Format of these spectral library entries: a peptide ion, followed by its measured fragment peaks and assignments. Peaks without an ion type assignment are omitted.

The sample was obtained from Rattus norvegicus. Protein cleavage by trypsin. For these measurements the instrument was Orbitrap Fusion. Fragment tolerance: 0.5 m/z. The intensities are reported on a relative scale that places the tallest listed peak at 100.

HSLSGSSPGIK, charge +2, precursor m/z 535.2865
	peak_mz:129.07; int:63; assignment:y1-H2O
	peak_mz:147.10; int:53; assignment:y1
	peak_mz:197.13; int:24; assignment:a2
	peak_mz:207.14; int:17; assignment:b2-H2O
	peak_mz:225.05; int:73; assignment:b2
	peak_mz:260.08; int:16; assignment:y2
	peak_mz:317.20; int:12; assignment:y3
	peak_mz:396.26; int:11; assignment:y4-H2O
	peak_mz:397.18; int:15; assignment:a4 or y4-NH3
	peak_mz:414.25; int:100; assignment:y4
	peak_mz:425.31; int:9; assignment:b4
	peak_mz:501.26; int:15; assignment:y5
	peak_mz:526.23; int:29; assignment:prec-H2O++
	peak_mz:638.29; int:20; assignment:b7-H2O
	peak_mz:645.28; int:15; assignment:y7
	peak_mz:656.32; int:11; assignment:b7
	peak_mz:732.38; int:27; assignment:y8
	peak_mz:792.37; int:13; assignment:b9-H2O
	peak_mz:810.36; int:23; assignment:b9
	peak_mz:845.53; int:26; assignment:y9
	peak_mz:932.49; int:30; assignment:y10
	peak_mz:933.49; int:12; assignment:y10 13C
Conf.: 99%

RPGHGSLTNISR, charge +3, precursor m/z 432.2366
	peak_mz:129.02; int:73; assignment:a1
	peak_mz:158.03; int:29; assignment:y1-NH3
	peak_mz:175.07; int:100; assignment:y1
	peak_mz:224.63; int:90; assignment:b4++
	peak_mz:253.08; int:40; assignment:b5++
	peak_mz:254.12; int:59; assignment:b2
	peak_mz:262.02; int:18; assignment:y2
	peak_mz:287.66; int:72; assignment:b6-H2O++
	peak_mz:296.70; int:40; assignment:b6++
	peak_mz:311.19; int:61; assignment:b3
	peak_mz:375.19; int:27; assignment:y3
	peak_mz:448.21; int:41; assignment:b4
	peak_mz:472.17; int:22; assignment:y4-NH3
	peak_mz:489.19; int:56; assignment:y4
	peak_mz:490.36; int:20; assignment:y4 13C
	peak_mz:590.36; int:75; assignment:y5
	peak_mz:591.33; int:30; assignment:y5 13C
	peak_mz:592.22; int:51; assignment:b6
Conf.: 99%

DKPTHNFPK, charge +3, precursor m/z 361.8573
	peak_mz:129.03; int:100; assignment:y1-H2O
	peak_mz:147.05; int:16; assignment:y1
	peak_mz:221.89; int:8; assignment:b4++
	peak_mz:226.15; int:16; assignment:b2-H2O or y2-H2O
	peak_mz:244.15; int:31; assignment:y2 or b2
Conf.: 95%

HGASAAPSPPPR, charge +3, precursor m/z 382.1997
	peak_mz:157.07; int:54; assignment:y1-H2O
	peak_mz:167.07; int:55; assignment:a2
	peak_mz:175.10; int:76; assignment:y1
	peak_mz:195.01; int:100; assignment:b2
	peak_mz:248.15; int:32; assignment:b6++
	peak_mz:266.02; int:39; assignment:b3
	peak_mz:272.27; int:27; assignment:y2
	peak_mz:369.27; int:67; assignment:y3
	peak_mz:370.15; int:19; assignment:y3 13C
	peak_mz:424.16; int:55; assignment:b5
	peak_mz:425.12; int:22; assignment:b5 13C
	peak_mz:466.25; int:97; assignment:y4
	peak_mz:467.22; int:22; assignment:y4 13C
	peak_mz:495.19; int:25; assignment:b6
	peak_mz:553.43; int:37; assignment:y5
Conf.: 99%